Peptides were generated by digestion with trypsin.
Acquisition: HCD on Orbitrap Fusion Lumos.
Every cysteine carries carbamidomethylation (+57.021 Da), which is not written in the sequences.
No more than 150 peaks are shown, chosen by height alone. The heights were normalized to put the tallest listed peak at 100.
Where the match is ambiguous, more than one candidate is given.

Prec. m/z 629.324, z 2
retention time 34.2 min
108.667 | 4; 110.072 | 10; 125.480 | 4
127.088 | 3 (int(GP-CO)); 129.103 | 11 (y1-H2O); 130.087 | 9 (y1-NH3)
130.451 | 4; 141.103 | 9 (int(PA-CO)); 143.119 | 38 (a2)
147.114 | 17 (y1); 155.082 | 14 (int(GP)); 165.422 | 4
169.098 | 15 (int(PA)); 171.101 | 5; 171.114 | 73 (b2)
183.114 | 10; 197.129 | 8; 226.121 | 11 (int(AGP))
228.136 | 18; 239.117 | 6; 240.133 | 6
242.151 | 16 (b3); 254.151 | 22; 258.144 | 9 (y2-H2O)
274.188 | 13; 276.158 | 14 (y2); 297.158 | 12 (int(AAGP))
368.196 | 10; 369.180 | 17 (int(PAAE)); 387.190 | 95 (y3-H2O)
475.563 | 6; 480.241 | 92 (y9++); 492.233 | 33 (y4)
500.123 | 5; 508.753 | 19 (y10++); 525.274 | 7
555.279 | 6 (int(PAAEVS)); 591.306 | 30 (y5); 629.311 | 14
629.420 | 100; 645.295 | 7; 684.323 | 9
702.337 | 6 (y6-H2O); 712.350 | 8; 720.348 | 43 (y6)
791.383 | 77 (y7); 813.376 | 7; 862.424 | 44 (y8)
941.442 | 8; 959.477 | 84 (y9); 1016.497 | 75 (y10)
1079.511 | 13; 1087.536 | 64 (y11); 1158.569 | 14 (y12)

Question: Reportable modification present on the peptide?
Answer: The answer is no.

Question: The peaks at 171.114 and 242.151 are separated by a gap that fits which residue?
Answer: They sit 71.037 apart, and that matches alanine (A) (residue mass 71.037).

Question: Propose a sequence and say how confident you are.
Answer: VAAGPAAEVSEEK
Estimated confidence: near certain
Close rivals: none in contention

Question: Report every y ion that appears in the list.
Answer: y1, y2, y4, y5, y6, y7, y8, y9, y10, y11 and y12.

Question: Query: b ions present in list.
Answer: b2 and b3.